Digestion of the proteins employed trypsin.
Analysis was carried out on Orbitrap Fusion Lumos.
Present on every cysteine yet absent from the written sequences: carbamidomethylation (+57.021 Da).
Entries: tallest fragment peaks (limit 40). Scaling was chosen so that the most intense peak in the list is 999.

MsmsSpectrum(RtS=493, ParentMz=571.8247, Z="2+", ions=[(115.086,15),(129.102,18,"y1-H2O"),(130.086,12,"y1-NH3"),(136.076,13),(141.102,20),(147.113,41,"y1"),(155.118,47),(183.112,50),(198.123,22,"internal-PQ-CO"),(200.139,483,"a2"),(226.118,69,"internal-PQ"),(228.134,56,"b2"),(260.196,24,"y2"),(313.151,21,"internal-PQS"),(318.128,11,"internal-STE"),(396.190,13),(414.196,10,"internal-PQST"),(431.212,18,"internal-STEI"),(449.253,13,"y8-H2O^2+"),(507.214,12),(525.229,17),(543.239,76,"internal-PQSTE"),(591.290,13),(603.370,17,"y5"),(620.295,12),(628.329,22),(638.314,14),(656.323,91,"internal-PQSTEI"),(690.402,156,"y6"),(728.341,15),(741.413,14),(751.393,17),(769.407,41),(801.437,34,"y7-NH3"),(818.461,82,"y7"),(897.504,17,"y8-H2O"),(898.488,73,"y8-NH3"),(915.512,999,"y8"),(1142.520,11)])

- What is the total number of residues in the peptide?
  Number of residues: 10.

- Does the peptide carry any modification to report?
  Nope.

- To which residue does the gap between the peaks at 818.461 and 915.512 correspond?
  The residue matching the gap of 97.051 is proline (P), residue mass 97.053.

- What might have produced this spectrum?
  NIPQSTEILK, probability 0.99

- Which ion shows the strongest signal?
  m/z 915.512 is due to y8, that is, the last 8 residues (PQSTEILK), charge 1+.